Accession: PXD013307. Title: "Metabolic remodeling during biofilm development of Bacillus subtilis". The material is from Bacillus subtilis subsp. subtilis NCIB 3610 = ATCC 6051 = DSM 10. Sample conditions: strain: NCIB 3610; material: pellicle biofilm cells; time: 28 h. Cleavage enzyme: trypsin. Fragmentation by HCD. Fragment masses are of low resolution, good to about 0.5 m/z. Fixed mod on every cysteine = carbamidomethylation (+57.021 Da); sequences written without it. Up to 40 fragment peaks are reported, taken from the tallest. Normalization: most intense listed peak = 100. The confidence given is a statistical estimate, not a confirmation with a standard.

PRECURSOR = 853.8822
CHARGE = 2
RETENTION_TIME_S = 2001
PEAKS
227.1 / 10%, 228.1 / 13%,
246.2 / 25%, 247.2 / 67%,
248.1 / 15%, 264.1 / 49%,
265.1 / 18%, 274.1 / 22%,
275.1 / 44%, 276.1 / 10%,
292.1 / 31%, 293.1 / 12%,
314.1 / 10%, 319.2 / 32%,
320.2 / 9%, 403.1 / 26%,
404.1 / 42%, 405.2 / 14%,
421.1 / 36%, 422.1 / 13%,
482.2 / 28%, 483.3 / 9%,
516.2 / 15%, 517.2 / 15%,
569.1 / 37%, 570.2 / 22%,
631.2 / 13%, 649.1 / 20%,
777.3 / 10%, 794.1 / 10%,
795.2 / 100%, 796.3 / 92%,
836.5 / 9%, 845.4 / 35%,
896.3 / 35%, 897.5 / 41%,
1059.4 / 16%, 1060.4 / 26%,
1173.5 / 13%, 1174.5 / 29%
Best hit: QYELNYTPESYGDK, high
Mods: none | Molecular formula: C76H107N17O28 | Calculated monoisotopic mass: 1705.7471 Da | Intensity explained: 57% | Backbone bonds with an ion: 9 of 13 | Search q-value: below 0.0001 | Source protein: Uncharacterized lipoprotein YcdA (ycdA, O34538) | Location: 135-148 | Organism: Bacillus subtilis | Neutral mass: 1705.750 Da
Fragment annotation: 264.1 a2, 274.1 b2-H2O, 275.1 b2-NH3, 292.1 b2, 319.2 y3, 403.1 b3-H2O, 404.1 b3-NH3, 405.2 b3-NH3+i, 421.1 b3, 422.1 b3+i, 482.2 y4, 483.3 y4+i, 516.2 b4-H2O, 517.2 b4-NH3, 569.1 y5, 631.2 b5-NH3, 777.3 y7-H2O, 794.1 b6-NH3, 795.2 y7, 896.3 y8, 1059.4 y9, 1173.5 y10